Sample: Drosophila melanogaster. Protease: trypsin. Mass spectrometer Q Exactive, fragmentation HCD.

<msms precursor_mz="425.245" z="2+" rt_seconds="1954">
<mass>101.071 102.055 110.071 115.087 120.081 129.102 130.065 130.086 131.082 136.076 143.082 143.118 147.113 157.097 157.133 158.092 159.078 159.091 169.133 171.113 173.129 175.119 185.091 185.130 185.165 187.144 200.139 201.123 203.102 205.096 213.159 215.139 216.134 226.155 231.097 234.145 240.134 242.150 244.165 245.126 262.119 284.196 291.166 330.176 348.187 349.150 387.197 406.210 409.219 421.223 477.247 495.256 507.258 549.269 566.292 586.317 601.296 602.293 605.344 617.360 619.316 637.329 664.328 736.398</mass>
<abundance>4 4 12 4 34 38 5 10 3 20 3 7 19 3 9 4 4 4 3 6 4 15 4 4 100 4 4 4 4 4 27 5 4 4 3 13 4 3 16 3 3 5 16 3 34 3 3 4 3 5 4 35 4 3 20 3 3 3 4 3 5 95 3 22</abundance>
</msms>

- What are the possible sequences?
  IVAAFGGSK, 0.99

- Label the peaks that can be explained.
  y1 = 147.113, y2 = 234.145, y3 = 291.166, y4 = 348.187, y5 = 495.256, y6 = 566.292, y7 = 637.329, y8 = 736.398, b2 = 213.159, b3 = 284.196, y1-H2O = 129.102, y1-NH3 = 130.086, y2-H2O = 216.134, y4-H2O = 330.176, y5-H2O = 477.247, y6-NH3 = 549.269, y7-H2O = 619.316, a2 = 185.165, int(AA-CO) = 115.087, int(AA) = 143.082, int(VA-CO) = 143.118, int(VA) = 171.113, int(FG) = 205.096, int(VAA) = 242.150, int(FGG) = 262.119, int(FGGS) = 349.150, immonium F = 120.081